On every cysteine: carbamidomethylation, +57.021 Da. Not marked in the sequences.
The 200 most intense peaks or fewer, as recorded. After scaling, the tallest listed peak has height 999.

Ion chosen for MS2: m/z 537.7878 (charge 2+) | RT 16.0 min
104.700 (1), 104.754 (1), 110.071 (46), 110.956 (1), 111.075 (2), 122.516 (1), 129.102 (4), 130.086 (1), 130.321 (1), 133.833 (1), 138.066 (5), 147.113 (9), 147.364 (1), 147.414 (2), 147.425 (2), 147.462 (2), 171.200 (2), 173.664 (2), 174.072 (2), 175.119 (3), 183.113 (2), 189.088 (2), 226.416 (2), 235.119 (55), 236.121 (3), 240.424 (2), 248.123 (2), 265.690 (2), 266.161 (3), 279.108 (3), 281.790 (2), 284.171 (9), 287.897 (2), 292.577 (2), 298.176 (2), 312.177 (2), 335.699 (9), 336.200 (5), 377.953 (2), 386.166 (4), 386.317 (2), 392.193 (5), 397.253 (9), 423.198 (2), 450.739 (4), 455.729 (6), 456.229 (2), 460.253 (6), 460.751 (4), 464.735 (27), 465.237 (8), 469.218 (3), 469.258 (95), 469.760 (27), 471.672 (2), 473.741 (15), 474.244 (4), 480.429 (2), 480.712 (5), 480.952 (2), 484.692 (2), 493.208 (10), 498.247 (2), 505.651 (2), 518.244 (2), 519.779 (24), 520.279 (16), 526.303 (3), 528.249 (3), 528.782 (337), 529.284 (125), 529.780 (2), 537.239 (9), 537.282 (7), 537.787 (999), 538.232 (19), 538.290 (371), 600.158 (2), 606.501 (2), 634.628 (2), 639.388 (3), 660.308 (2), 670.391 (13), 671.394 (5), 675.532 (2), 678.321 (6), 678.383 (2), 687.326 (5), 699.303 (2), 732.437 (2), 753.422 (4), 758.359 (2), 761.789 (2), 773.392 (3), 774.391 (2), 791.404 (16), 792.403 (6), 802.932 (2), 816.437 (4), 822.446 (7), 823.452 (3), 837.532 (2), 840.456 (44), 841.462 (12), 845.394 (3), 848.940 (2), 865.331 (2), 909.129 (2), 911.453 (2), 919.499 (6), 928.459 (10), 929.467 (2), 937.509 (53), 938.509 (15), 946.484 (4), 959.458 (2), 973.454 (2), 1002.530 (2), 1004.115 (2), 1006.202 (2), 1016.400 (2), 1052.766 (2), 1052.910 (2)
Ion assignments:
- Imm-H, 110.07
- Imm-H 13C, 111.08
- y1-H2O, 129.10
- y1-NH3, 130.09
- y1, 147.11
- b2, 235.12
- b2 13C, 236.12
- y2-H2O, 266.16
- y2, 284.17
- y3, 397.25
- b8-H2O++, 455.73
- b8-H2O++ 13C, 456.23
- y8-H2O++, 460.25
- y8-H2O++ 13C, 460.75
- b8++, 464.74
- b8++ 13C, 465.24
- y8++, 469.26
- y8++ 13C, 469.76
- precursor-H2O++, 528.78
- precursor-H2O++ 13C, 529.28
- precursor++, 537.79
- precursor++ 13C, 538.29
- y5, 639.39
- b6-H2O, 660.31
- b6, 678.32
- y6, 753.42
- b7-H2O, 773.39
- b7-H2O 13C, 774.39
- b7, 791.40
- b7 13C, 792.40
- y7-H2O, 822.45
- y7-H2O 13C, 823.45
- y7, 840.46
- y7 13C, 841.46
- y8-H2O, 919.50
- b8, 928.46
- b8 13C, 929.47
- y8, 937.51
- y8 13C, 938.51
Sequences that fit: {"HPSNLELHK": 0.99}
Monoisotopic mass: 1073.5618 Da
Precursor mass error: -0.7 ppm
Neutral mass: 1073.561 Da
Residues whose order the peaks leave open: L5-E6

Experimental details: Recorded for this sample: run type: standard. Tandem mass spectra were obtained by HCD. Sample: chemically synthesised peptides.